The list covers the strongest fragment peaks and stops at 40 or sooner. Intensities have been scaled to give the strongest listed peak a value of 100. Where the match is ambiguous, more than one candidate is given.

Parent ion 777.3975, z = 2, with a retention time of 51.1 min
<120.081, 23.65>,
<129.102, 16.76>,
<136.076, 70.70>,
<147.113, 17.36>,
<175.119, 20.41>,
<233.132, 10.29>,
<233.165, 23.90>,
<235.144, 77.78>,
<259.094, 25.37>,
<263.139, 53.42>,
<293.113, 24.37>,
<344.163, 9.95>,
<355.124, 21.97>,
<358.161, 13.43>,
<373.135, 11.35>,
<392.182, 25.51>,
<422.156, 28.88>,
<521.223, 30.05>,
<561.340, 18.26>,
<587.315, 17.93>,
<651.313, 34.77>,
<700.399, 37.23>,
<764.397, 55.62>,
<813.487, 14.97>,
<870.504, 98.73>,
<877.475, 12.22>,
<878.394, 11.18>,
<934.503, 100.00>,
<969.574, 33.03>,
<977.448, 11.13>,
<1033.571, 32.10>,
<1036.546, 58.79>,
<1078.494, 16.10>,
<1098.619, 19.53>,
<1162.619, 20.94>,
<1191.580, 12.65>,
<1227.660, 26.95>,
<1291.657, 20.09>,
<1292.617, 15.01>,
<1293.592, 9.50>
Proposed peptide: VYEEVGIITVM(+15.99)ER, probability 99%
Modified residues: oxidation on M11; Calculated monoisotopic mass: 1552.7807 Da; Precursor error: -0.2 ppm; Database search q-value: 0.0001; Measured neutral mass: 1552.780 Da; Order not shown by the fragments: V1-Y2, T9-E12
Explained peaks:
136.08: immonium Y
175.12: y1
235.14: a2
259.09: internal-EE
263.14: b2
293.11: internal-YE
358.16: internal-EEV
392.18: b3
422.16: internal-YEE
521.22: b4
587.32: y5-CH4SO
651.31: y5
700.40: y6-CH4SO
764.40: y6
813.49: y7-CH4SO
870.50: y8-CH4SO
877.48: y7
934.50: y8
969.57: y9-CH4SO
1033.57: y9
1098.62: y10-CH4SO
1162.62: y10
1227.66: y11-CH4SO
1291.66: y11

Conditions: The sample: organism: Metallosphaera javensis; material: whole cells; treatment: none (host monoculture). Enzyme: trypsin. The peptide ions were fragmented by HCD; the mass spectrometer was Orbitrap Exploris 480.